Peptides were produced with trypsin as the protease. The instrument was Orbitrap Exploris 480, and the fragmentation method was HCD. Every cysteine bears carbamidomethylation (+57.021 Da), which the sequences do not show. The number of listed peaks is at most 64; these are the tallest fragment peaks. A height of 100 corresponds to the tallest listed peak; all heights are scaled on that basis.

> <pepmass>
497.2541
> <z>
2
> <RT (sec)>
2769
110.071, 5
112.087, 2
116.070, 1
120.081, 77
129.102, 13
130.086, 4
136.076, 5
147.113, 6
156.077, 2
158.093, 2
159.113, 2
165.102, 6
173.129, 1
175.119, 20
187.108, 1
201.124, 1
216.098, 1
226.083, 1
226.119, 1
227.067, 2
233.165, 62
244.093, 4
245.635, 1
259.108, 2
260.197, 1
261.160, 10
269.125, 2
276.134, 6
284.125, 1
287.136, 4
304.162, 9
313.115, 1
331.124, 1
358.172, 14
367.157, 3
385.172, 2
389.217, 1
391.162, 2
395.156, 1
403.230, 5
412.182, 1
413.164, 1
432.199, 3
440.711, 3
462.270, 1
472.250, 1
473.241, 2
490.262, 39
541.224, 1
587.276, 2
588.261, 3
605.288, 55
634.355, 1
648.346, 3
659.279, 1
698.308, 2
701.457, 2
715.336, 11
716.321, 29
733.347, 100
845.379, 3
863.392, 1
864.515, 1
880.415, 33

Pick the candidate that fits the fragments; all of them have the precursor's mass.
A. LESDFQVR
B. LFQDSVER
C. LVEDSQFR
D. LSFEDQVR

LFQDSVER, candidate B.

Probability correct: 0.99
Labelled peaks:
112.087: imm(R-NH3)
120.081: imm(F)
158.093: y1-NH3
159.113: internal SV-CO
175.119: y1
187.108: internal SV
216.098: internal QD-CO
233.165: a2
244.093: internal QD
245.635: y4^2
261.160: b2
276.134: internal FQ
287.136: y2-NH3
304.162: y2
313.115: internal QDS-H2O
331.124: internal QDS
358.172: y6-H2O^2
389.217: b3
391.162: internal FQD
403.230: y3
432.199: y7-NH3^2
440.711: y7^2
472.250: y4-H2O
490.262: y4
587.276: y5-H2O
588.261: y5-NH3
605.288: y5
715.336: y6-H2O
716.321: y6-NH3
733.347: y6
863.392: y7-NH3
880.415: y7